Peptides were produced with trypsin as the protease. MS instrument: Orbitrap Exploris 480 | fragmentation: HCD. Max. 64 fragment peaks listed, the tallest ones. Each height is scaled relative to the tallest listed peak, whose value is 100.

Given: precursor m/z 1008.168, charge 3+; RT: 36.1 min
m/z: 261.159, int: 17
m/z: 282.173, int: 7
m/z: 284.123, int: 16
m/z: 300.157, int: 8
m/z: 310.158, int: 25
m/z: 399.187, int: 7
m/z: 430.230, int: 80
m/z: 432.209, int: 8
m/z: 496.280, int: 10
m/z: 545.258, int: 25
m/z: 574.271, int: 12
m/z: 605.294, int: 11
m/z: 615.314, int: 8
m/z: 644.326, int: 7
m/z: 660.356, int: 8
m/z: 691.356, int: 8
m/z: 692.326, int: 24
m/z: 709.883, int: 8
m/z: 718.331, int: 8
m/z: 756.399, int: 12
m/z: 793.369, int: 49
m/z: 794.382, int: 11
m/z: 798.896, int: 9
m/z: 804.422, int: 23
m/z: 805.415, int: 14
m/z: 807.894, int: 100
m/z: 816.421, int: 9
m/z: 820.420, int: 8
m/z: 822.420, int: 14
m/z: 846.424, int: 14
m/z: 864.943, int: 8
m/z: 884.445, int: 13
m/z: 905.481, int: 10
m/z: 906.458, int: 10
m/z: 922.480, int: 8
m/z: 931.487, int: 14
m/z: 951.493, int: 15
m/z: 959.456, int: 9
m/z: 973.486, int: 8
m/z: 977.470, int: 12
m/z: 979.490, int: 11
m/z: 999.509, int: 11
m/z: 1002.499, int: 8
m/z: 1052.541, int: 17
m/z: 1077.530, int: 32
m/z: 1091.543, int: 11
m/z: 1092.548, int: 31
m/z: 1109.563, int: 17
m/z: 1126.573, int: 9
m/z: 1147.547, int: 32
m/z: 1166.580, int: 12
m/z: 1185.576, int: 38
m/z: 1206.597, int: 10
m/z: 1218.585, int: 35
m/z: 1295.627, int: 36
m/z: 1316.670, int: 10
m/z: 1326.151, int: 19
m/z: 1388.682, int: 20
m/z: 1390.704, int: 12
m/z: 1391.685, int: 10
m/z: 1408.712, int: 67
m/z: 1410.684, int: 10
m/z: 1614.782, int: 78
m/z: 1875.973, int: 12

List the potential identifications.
{"YKAAADALFTGGELPEGLAK(+226.08)TFDPEGK": 0.90}

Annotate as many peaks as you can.
261.159 -> internal LF, 284.123 -> internal PEG, 300.157 -> internal DAL, 430.230 -> y4, 545.258 -> y5, 574.271 -> y8++, 692.326 -> y6, 793.369 -> y7, 798.896 -> y13-H2O++, 804.422 -> b8, 807.894 -> y13++, 822.420 -> internal PEGLAK(+226.08), 846.424 -> b17++, 951.493 -> b9, 977.470 -> y17-NH3++, 1002.499 -> prec-NH3+++, 1052.541 -> b10, 1091.543 -> b11-H2O, 1109.563 -> b11, 1147.547 -> y8, 1166.580 -> b12, 1218.585 -> y9, 1295.627 -> b13, 1388.682 -> y11, 1390.704 -> b14-H2O, 1391.685 -> b14-NH3, 1408.712 -> b14, 1614.782 -> y13

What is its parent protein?
Uncharacterized protein (HNV28_27930, A0A7Y4IMR1), residues 55 to 81; number of other genes with the same peptide: 1.